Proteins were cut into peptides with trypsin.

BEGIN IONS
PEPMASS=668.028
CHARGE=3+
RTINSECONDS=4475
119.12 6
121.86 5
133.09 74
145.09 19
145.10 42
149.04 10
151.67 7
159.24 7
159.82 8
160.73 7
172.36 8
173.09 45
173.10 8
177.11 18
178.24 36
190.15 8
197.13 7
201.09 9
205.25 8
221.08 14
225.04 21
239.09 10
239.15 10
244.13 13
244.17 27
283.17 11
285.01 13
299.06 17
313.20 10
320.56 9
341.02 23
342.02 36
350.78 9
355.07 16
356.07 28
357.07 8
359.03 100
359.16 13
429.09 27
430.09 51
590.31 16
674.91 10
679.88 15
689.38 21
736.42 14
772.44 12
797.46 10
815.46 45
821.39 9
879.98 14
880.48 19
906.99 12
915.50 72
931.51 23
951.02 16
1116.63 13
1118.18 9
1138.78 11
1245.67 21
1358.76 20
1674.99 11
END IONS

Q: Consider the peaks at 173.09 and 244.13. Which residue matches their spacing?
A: The step is 71.04; alanine (A) has residue mass 71.04 and matches it.

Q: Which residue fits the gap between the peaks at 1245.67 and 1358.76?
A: The residue mass of leucine or isoleucine (L/I) is 113.08, which matches the gap of 113.09.

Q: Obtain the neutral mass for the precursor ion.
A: A neutral mass of 2001.062 Da follows from (m/z − 1.00728) × 3.

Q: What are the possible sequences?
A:
- TAAESAILEGKEIVSSATPK, probability 99%

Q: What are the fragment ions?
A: 145.10 a2, 173.09 b2, 244.13 b3, 244.17 y2, 359.16 int(AAES), 590.31 y6, 679.88 y13^2, 689.38 y7, 736.42 y14^2, 815.46 y16^2, 879.98 y17^2, 880.48 y17^2 13C, 915.50 y18^2, 931.51 y9, 951.02 y19^2, 1116.63 y11, 1245.67 y12, 1358.76 y13

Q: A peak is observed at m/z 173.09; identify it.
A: The identity of the m/z 173.09 peak is b2: the first 2 residues (TA), charge 1+.

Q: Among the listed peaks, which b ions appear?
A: b2 and b3.

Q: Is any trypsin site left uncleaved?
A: 1 in total, after K11.

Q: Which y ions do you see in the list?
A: y2, y6, y7, y9, y11, y12, y13, y14, y16, y17, y18 and y19.